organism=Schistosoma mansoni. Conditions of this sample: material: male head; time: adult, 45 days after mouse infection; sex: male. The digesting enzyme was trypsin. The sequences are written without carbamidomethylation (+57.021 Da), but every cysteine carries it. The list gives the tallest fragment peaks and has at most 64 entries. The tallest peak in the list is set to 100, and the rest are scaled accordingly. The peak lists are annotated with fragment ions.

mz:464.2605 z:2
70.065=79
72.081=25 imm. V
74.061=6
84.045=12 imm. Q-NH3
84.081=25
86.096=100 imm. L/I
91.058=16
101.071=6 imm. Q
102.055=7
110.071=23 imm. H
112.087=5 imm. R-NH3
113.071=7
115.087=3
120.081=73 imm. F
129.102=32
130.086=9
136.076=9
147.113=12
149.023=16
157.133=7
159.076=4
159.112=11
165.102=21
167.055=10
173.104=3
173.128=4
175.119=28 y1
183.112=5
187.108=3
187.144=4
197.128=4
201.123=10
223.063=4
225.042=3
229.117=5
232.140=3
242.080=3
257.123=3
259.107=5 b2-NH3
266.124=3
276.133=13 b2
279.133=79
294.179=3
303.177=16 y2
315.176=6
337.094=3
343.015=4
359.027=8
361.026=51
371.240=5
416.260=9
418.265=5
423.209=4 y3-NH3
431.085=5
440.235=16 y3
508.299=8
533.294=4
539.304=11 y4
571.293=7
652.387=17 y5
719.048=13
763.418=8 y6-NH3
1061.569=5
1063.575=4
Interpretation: FQLVHQR
Confidence in the match: 99%
Not ruled out: none found
PTMs: none
Chemical formula: C42H66N14O10
Calculated mass: 926.5086 Da
Share of listed intensity explained: 40%
Neutral mass: 926.506 Da